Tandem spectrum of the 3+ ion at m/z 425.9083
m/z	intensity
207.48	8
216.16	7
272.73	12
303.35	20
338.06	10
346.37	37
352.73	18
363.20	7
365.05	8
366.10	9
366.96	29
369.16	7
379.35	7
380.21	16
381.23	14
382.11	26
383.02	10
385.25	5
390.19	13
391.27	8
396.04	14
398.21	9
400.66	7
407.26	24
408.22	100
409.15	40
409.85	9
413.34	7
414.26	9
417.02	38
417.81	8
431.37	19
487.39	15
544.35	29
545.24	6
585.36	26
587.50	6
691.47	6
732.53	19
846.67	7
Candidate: VKEEVFIQQR
Estimated confidence: 85%
Next best: SPMDLSTIKRK (prob. 10%)
PTMs: none; Elemental formula: C57H94N16O17; Error: +3.7 ppm; Explained intensity: 38%; Backbone bonds with an ion: 5 of 9; Observed mass: 1274.703 Da
Peak assignments (first sequence): 216.16: y3++ | 272.73: y4++ | 303.35: y2+ | 346.37: y5++ | 366.96: b6++ | 396.04: y6++ | 413.34: y3-H2O+ | 414.26: y3-NH3+ or b7-H2O++ | 431.37: y3+ | 487.39: b8++ | 544.35: y4+ | 545.24: y4+ isotope | 585.36: b5+ | 691.47: y5+ | 732.53: b6+

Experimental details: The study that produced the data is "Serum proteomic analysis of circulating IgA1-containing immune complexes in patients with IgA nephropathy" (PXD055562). The sample under study is from Homo sapiens. The sample: material: blood serum. Peptides were produced with trypsin as the protease. Data were collected on LTQ Orbitrap Velos. Low-resolution MS/MS; allow 0.5 m/z on fragment masses.